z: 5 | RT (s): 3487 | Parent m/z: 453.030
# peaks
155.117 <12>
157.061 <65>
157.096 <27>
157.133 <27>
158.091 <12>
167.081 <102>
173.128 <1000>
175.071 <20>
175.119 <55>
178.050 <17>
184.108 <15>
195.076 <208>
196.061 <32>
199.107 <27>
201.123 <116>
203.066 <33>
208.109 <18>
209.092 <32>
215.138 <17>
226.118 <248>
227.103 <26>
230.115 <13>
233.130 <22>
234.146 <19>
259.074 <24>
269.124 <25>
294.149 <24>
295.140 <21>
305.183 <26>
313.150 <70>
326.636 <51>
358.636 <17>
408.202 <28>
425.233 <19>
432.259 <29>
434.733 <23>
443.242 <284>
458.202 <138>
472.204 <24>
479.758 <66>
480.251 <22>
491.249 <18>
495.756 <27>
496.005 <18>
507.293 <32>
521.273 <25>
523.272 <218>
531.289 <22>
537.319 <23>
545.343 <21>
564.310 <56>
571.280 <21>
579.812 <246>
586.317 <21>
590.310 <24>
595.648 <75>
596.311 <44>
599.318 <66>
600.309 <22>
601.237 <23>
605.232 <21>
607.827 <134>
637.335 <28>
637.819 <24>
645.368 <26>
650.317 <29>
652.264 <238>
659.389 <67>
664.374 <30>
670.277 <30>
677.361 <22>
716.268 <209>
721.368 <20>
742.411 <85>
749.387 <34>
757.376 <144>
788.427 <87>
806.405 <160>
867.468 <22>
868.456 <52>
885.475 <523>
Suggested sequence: SIEM(+15.99)GREDLSNKPENIREK (high)
Mods: oxidation on M4 | Elemental formula: C92H157N29O35S | Intensity explained: 47% | Cleavages seen: 11 of 18 | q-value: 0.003 | Neutral mass: 2260.114 Da | Order taken from the database: S1-I2, E3-M4, G5-D8, R17-K19
Peak annotations:
173.128: a2
199.107: int(PE-CO)
201.123: b2
209.092: int(PE-H2O)
227.103: int(PE)
432.259: y3
434.733: y7-NH3 2+
443.242: y7 2+
458.202: int(GRED)
507.293: y8 2+
545.343: y4
564.310: y9 2+
595.648: y15 3+
599.318: y10-NH3 2+
607.827: y10 2+
659.389: y5
664.374: y11 2+
788.427: y6
867.468: y7-H2O
868.456: y7-NH3
885.475: y7

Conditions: Proteins were proteolysed with trypsin. Spectra from Q Exactive HF.